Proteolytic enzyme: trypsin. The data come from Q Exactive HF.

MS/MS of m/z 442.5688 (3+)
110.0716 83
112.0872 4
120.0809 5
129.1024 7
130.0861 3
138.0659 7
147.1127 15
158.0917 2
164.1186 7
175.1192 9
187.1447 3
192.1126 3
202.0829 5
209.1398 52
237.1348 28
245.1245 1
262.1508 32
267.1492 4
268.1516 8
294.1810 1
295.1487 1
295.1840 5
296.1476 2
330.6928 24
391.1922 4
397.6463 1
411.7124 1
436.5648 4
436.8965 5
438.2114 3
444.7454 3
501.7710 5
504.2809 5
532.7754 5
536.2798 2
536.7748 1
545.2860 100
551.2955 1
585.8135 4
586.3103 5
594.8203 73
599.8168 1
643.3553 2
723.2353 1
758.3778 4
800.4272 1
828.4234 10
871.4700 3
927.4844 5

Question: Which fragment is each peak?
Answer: 110.0716 = imm(H); 112.0872 = imm(R-NH3); 158.0917 = y1-NH3; 175.1192 = y1; 202.0829 = internal SN; 209.1398 = a2; 237.1348 = b2; 245.1245 = y2-NH3; 262.1508 = y2; 267.1492 = b5-H2O++; 330.6928 = y5++; 391.1922 = y3; 411.7124 = b7++; 436.5648 = precursor-H2O+++; 436.8965 = precursor-NH3+++; 438.2114 = b4; 444.7454 = y7++; 501.7710 = y8++; 504.2809 = y4; 532.7754 = b9++; 536.2798 = y9-H2O++; 536.7748 = y9-NH3++; 545.2860 = y9++; 551.2955 = b5; 585.8135 = y10-H2O++; 586.3103 = y10-NH3++; 594.8203 = y10++; 643.3553 = y5-NH3; 758.3778 = y6-NH3; 871.4700 = y7-NH3

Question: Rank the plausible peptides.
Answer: HVSNLDRLESR (prob. 0.99)